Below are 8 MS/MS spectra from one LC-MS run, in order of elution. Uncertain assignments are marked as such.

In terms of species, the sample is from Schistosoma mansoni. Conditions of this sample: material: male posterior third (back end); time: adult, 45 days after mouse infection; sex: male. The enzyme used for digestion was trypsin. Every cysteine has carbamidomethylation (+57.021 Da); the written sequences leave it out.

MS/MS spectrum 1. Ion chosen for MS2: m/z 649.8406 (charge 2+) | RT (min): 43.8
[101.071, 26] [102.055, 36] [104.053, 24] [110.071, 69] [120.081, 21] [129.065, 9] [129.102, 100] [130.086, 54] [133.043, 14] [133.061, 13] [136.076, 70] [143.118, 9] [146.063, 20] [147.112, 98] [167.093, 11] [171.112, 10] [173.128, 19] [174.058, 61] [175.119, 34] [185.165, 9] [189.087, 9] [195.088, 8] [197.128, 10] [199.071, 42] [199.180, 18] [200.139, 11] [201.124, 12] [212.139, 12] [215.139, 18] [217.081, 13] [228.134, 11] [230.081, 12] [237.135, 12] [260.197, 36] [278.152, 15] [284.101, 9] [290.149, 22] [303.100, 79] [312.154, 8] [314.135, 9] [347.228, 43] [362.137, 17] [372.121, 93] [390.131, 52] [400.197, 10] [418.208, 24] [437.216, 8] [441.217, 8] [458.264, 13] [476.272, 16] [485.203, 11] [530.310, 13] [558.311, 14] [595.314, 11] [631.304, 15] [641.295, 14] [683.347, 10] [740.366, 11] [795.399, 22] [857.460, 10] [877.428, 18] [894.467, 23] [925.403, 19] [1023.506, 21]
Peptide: ILGHHVAEYMK at M+1
Estimated probability: 99%
Also possible: none close
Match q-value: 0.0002
Protein match: Large ribosomal subunit protein uL18 (A0A5K4FC15)
Species: Schistosoma mansoni
Peak identities:
y1-H2O+ 129.10
y1+ 147.11
Y immonium 136.08
H immonium 110.07
y1-NH3+ 130.09
E immonium 102.06
M immonium 104.05
y7+ 877.43
a2+ 199.18
y2+ 278.15
b5+ 558.31
y5+ 641.30
y6+ 740.37
b8+ 857.46
y3+ 441.22
internal-HVAE 437.22

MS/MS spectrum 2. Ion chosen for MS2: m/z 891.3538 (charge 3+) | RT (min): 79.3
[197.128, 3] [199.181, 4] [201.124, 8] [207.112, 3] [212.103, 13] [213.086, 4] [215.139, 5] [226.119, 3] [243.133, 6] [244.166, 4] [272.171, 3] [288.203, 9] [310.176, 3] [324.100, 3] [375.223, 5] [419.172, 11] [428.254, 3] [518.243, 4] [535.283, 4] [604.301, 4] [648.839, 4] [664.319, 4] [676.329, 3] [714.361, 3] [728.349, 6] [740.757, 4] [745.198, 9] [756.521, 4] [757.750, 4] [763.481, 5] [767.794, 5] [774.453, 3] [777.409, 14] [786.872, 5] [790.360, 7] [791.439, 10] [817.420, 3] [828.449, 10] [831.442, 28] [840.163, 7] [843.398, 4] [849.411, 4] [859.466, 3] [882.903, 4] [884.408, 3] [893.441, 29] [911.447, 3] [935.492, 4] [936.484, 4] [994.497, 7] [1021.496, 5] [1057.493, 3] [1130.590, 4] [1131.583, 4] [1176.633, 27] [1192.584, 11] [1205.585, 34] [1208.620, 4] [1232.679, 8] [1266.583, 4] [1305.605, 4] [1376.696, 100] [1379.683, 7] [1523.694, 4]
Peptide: YCSCGDEDGSYATPNYPSSHLYK at M+1
Estimated probability: 40%
Also possible: YCSCGDEDGSYATPN[Deamidated]YPSSHLYK - 15%
Deamidation and a 13C precursor both add about 1 Da.
Peak identities (best match):
y10+ 1205.59
y7+ 831.44
y8+ 994.50
y13-NH3+ 1523.69
b2+ 324.10
y2+ 310.18

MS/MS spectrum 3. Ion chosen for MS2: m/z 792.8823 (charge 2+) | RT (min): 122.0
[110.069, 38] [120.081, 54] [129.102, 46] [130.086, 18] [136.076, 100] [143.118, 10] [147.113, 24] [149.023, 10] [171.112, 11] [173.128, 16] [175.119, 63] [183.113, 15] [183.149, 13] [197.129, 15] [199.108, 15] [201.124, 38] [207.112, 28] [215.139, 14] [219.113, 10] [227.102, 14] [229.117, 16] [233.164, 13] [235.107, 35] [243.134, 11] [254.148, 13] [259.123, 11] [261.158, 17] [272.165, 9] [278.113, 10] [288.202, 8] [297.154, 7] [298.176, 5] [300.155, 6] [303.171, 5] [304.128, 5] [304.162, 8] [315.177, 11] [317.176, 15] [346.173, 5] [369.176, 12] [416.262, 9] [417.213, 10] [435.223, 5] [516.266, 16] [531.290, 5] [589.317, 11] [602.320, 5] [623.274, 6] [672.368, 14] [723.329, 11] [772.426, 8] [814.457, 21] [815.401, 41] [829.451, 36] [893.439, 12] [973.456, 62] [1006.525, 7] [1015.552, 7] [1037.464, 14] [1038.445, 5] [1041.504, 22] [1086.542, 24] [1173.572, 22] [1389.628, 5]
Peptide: YALSIGEDLSM[Oxidation]VDR
Estimated probability: 25%
Also possible: DLSGEFIVYSDNPK at M+1 - 15%
Different peptides fit this precursor.
Peak identities (best match):
Y immonium 136.08
y1+ 175.12
y9-CH4SO+ 973.46
b2+ 235.11
a2+ 207.11
y10-CH4SO+ 1086.54
y11-CH4SO+ 1173.57
y9+ 1037.46
y6-CH4SO+ 672.37
b4-H2O+ 417.21
y5+ 623.27
internal-IGE 300.16
b4+ 435.22

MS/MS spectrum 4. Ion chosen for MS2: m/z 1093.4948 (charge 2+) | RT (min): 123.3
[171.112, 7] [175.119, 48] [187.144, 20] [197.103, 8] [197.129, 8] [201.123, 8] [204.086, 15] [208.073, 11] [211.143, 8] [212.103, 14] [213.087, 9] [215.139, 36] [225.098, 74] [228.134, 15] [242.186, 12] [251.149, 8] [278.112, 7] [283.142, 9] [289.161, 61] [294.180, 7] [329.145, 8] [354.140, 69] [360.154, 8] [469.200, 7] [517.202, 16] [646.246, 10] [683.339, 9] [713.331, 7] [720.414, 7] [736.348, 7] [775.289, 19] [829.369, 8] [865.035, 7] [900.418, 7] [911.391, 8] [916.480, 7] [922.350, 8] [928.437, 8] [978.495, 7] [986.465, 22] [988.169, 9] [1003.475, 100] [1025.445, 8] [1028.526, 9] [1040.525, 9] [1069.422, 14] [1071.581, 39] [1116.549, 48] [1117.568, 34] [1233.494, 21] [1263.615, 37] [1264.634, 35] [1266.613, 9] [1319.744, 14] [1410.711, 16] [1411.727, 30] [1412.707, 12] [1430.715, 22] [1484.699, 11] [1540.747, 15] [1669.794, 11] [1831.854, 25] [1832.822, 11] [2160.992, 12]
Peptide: SHEYEEFFLPSSTLNDNR at M+1
Estimated probability: 99%
Also possible: none close
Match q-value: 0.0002
Peak identities:
y9+ 1003.48
b2+ 225.10
b3+ 354.14
y2+ 289.16
y1+ 175.12
y10+ 1116.55
y11+ 1263.62
internal-TL 215.14
y12+ 13C 1411.73
y15+ 1831.85
y9-NH3+ 986.47
internal-TL-CO 187.14
b6+ 775.29
y12+ 1410.71
b4+ 517.20
internal-LN 228.13
b8+ 1069.42
b5+ 646.25
b7+ 922.35
internal-TL-H2O 197.13
a2+ 197.10
internal-LP 211.14

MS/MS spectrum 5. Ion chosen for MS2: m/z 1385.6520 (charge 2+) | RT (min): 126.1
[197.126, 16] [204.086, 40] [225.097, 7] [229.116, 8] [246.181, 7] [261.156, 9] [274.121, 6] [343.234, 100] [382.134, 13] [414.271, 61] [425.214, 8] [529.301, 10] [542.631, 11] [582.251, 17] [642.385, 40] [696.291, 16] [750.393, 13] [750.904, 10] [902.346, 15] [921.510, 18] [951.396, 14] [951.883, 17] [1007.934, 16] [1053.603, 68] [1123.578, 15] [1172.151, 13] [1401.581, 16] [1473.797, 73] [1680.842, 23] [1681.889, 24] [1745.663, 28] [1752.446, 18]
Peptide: SIDHENFQ[Deamidated]CHMTEDGVLILDAPVK at M+1
Estimated probability: 55%
Also possible: SIDHENFQCHMTEDGVLILDAPVK at M+2 - 20%; SIDHEN[Deamidated]FQCHMTEDGVLILDAPVK at M+1 - 15%
Deamidation and a 13C precursor both add about 1 Da.
Protein match: Putative heat shock protein (G4V8X9)
Species: Schistosoma mansoni
Peak identities (best match):
y3+ 343.23
y4+ 414.27
y6+ 642.39
b14+ 1745.66
b5+ 582.25
b6+ 696.29
b17++ 1007.93
internal-DHE 382.13
y5+ 529.30
y14++ 750.90
internal-ID 229.12
y2+ 246.18

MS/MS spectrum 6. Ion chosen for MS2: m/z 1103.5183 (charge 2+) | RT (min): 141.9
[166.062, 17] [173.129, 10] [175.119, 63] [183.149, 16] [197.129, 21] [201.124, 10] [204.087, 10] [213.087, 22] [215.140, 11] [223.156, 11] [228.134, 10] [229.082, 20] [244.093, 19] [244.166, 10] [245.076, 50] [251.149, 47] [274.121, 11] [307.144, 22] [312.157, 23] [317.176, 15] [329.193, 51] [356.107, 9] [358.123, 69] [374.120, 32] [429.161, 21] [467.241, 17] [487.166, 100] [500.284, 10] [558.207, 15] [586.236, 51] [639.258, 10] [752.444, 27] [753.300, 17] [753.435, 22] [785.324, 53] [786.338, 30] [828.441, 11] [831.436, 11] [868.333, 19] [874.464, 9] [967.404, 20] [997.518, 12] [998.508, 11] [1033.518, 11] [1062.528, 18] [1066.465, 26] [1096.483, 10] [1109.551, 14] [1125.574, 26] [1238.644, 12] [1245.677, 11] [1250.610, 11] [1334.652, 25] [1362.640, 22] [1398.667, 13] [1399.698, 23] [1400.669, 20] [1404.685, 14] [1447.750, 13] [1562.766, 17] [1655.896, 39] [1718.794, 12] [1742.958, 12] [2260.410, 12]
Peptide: LSAGDAEYCLQNMPVLN[Deamidated]GPR
Estimated probability: 55%
Also possible: LSAGDAEYCLQN[Deamidated]MPVLNGPR - 5%
Peak identities (best match):
y1+ 175.12
y3+ 329.19
y12+ 1399.70
y7+ 753.44
y10-NH3+ 1109.55
y9+ 998.51
a2+ 173.13
b2+ 201.12
a3+ 244.17

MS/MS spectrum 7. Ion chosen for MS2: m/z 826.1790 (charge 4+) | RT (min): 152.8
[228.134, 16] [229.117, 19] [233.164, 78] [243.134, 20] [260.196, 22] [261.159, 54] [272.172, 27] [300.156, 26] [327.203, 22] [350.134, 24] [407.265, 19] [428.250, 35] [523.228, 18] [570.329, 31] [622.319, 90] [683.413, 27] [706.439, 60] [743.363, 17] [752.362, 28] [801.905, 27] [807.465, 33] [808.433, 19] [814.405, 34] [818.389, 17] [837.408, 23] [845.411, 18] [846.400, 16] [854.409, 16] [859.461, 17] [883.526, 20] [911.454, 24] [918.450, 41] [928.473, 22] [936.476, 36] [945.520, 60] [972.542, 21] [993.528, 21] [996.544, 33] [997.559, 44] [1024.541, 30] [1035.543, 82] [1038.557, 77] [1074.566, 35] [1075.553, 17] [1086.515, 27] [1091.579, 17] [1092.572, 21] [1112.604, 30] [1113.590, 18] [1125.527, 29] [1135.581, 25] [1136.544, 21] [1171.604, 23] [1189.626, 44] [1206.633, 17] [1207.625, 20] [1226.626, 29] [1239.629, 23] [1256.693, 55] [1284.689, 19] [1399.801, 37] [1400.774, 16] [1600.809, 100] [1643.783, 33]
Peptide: IFAGVDVTRDPIPVLPTVHYNM[Oxidation]GGIPTNYK at M+1
Estimated probability: 50%
Also possible: IFAGVDVTRDPIPVLP[Oxidation]TVHYNMGGIPTNYK at M+1 - 5%
The peaks do not settle the modification site.
Peak identities (best match):
y5+ 622.32
a2+ 233.16
a12+ 1256.69
b2+ 261.16
b10+ 1074.57
b22++ 1226.63
b11+ 1171.60
b12+ 1284.69
y15-H2O++ 845.41
y15++ 854.41

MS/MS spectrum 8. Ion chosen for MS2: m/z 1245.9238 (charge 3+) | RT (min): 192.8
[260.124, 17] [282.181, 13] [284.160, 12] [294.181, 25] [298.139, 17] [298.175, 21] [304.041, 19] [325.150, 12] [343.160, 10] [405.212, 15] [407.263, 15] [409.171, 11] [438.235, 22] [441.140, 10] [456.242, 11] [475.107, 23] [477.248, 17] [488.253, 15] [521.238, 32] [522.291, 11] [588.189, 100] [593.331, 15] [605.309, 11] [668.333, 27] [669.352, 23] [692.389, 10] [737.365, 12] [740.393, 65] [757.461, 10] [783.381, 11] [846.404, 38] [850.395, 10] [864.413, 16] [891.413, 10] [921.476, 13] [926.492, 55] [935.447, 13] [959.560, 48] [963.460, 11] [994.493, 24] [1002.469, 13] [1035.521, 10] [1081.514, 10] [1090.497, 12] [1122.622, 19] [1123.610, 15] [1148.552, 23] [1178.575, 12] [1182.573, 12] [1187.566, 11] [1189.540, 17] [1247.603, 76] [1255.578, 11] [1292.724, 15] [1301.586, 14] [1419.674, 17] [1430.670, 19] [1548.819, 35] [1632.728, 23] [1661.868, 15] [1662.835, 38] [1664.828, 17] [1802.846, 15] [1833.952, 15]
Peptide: TGTLTPLSSQQLVDCAGDHECVENPVSVAFDFIK at M+1
Estimated probability: 35%
Also possible: TGTLTPLSSQQLVDCAGDHECVEN[Deamidated]PVSVAFDFIK - 15%; TGTLTPLSSQQ[Deamidated]LVDCAGDHECVENPVSVAFDFIK - 5%
Deamidation and a 13C precursor both add about 1 Da.
Peak identities (best match):
y6+ 740.39
y8+ 926.49
y5+ 669.35
y10+ 1122.62
b3+ 260.12
y3+ 407.26
y4+ 522.29
b5-H2O+ 456.24